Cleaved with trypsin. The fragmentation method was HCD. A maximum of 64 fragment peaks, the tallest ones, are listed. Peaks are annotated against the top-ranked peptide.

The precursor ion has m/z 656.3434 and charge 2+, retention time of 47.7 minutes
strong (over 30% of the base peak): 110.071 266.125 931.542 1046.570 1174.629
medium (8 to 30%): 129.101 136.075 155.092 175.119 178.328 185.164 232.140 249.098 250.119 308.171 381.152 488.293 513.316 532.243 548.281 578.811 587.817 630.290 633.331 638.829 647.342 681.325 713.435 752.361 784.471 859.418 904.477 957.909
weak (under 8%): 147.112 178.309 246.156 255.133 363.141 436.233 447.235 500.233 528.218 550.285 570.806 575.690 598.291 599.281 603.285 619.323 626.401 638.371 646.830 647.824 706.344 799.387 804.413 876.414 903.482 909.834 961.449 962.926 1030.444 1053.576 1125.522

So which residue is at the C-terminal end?
R (arginine).

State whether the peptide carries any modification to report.
The answer is no.

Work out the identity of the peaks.
| m/z | ion |
|---|---|
| 1046.570 | y10 |
| 110.071 | immonium H |
| 1174.629 | y11 |
| 266.125 | b2 |
| 931.542 | y9 |
| 513.316 | y5 |
| 784.471 | y8 |
| 647.342 | precursor-H2O++ |
| 713.435 | y7 |
| 175.119 | y1 |
| 578.811 | y11-H2O++ |
| 249.098 | b2-NH3 |
| 587.817 | y11++ |
| 381.152 | b3 |
| 647.824 | precursor-NH3++ |
| 626.401 | y6 |
| 799.387 | b7 |
| 528.218 | b4 |
| 363.141 | b3-H2O |
| 246.156 | y2 |

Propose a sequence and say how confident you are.
- HQDFASLPAVAR (0.99)